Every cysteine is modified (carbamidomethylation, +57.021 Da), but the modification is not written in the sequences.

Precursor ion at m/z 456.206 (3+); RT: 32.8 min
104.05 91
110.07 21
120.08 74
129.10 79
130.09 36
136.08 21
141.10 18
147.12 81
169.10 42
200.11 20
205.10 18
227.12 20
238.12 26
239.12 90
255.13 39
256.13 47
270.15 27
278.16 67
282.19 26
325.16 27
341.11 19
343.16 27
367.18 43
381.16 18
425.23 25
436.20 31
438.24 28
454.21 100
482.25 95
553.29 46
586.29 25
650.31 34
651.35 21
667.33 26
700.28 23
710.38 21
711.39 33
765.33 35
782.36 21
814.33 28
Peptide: THQSMDNAGFMK (near certain)
Formula: C56H87N17O19S2
Share of listed intensity explained: 68%
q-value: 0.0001
Peaks accounted for: immonium M at 104.05, immonium H at 110.07, immonium F at 120.08, y1-H2O at 129.10, y1-NH3 at 130.09, y1 at 147.12, int. GF at 205.10, b2 at 239.12, y2 at 278.16, b3 at 367.18, y3 at 425.23, b4-H2O at 436.20, b4 at 454.21, y4 at 482.25, y5 at 553.29, y6-NH3 at 650.31, y6 at 667.33, b6 at 700.28, y7-NH3 at 765.33, y7 at 782.36, b7 at 814.33

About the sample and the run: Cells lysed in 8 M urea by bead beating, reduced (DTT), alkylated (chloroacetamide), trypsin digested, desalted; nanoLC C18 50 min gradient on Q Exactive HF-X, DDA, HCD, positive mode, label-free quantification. The digestion used trypsin. Instrument: Q Exactive HF-X; fragmentation: HCD.